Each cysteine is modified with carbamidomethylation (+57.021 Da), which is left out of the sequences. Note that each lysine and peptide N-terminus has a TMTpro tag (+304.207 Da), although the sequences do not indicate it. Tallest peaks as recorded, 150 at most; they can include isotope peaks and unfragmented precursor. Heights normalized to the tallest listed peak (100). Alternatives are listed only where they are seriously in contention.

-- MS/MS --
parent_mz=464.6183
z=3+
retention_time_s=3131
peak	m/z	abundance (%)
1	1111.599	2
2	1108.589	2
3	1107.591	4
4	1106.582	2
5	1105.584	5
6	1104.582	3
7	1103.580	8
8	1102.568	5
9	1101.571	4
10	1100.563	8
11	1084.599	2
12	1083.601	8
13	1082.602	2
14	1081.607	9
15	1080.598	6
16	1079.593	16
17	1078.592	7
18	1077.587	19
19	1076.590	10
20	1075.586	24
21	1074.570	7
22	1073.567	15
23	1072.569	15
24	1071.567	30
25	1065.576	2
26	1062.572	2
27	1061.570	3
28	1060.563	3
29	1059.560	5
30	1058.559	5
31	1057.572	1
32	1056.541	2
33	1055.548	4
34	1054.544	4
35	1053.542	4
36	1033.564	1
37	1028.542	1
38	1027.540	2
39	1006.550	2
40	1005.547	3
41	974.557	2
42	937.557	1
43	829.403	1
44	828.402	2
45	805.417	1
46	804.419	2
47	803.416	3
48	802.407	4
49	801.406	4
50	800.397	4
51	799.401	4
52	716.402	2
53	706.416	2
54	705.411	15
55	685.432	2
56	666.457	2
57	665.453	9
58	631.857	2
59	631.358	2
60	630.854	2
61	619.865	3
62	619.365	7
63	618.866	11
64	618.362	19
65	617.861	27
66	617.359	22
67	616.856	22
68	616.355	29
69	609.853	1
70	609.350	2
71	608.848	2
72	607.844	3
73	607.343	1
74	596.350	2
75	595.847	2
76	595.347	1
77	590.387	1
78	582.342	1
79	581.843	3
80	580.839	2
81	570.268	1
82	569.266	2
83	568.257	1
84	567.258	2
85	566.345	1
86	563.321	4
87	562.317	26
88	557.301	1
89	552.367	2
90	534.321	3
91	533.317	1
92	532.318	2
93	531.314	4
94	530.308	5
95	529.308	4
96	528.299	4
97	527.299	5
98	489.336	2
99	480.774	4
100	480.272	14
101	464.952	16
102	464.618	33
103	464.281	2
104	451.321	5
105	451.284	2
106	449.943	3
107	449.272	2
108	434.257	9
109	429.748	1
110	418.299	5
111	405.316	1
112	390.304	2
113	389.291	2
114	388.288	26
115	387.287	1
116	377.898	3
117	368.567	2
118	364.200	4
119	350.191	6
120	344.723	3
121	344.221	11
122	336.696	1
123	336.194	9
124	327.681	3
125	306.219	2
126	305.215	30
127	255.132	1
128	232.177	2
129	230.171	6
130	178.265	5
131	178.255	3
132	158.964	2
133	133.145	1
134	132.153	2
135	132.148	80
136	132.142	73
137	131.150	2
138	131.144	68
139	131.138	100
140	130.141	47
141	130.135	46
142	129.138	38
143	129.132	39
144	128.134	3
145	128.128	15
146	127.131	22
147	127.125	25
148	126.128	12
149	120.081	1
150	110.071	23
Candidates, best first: {"LATDLTK + a sodium ion in place of a proton (+21.982 Da) (site open)": "low, 40%"}
Measured neutral mass: 1390.833 Da
Marked peaks: 451.321 y1, 552.367 y2, 665.453 y3, 974.557 y6, 418.299 b1, 489.336 b2, 590.387 b3, 390.304 a1, 464.618 precursor+++, 305.215 tag ion, 126.128 reporter ion, 127.125 reporter ion, 127.131 reporter ion, 128.128 reporter ion, 128.134 reporter ion, 129.132 reporter ion, 129.138 reporter ion, 130.135 reporter ion, 130.141 reporter ion, 131.138 reporter ion, 131.144 reporter ion, 131.150 reporter ion, 132.142 reporter ion, 132.148 reporter ion, 132.153 reporter ion, 133.145 reporter ion, 306.219 tag ion isotope, 464.952 precursor+++ isotope, 666.457 y3 isotope

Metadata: Derived from Mus musculus. Protease: trypsin. The fragmentation method was HCD, and the measurements were made on Orbitrap Fusion Lumos.